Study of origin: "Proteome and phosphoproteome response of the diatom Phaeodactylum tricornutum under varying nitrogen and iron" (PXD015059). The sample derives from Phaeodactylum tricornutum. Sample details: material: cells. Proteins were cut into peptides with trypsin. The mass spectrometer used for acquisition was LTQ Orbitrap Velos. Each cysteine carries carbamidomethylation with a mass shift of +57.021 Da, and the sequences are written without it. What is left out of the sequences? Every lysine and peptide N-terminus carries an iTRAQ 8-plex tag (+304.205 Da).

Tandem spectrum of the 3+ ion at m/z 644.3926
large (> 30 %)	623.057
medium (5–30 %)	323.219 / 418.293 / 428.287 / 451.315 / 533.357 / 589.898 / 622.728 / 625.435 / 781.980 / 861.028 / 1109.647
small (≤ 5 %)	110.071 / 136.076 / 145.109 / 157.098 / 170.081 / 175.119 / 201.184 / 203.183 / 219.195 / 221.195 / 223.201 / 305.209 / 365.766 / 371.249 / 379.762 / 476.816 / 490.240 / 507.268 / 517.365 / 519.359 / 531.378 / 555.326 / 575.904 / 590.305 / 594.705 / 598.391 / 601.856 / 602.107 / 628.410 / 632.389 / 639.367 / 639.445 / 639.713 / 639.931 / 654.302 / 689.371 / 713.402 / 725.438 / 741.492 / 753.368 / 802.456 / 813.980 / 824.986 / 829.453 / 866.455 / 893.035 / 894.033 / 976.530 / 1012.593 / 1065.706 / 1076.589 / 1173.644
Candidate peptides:
  IARLPPILVM(ox)QFGR [very strong]
PTMs: oxidation on M10; Calculated mass: 1930.1493 Da; Error: +3.4 ppm; Matched intensity: 63%; Bond coverage: 10 of 13; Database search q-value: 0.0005; Protein: Ubiquitin carboxyl-terminal hydrolase (PHATRDRAFT_29340, B7G630); Protein positions: 316-329; Observed mass: 1930.156 Da; Order not shown by the fragments: A2-R3, Q11-G13
Fragment ions: 175.119 [y1], 323.219 [b3 2+], 371.249 [b4-NH3 2+], 379.762 [b4 2+], 418.293 [b1], 428.287 [b5 2+], 476.816 [b6 2+], 490.240 [y4-NH3], 507.268 [y4], 533.357 [b7 2+], 589.898 [b8 2+], 590.305 [y5-CH4SO], 623.057 [precursor-CH4SO 3+], 628.410 [b3-NH3], 654.302 [y5], 689.371 [y6-CH4SO], 713.402 [y12-NH3 2+], 741.492 [b4-NH3], 753.368 [y6], 802.456 [y7-CH4SO], 866.455 [y7], 1012.593 [y9-CH4SO], 1065.706 [b7], 1076.589 [y9], 1109.647 [y10-CH4SO], 1173.644 [y10]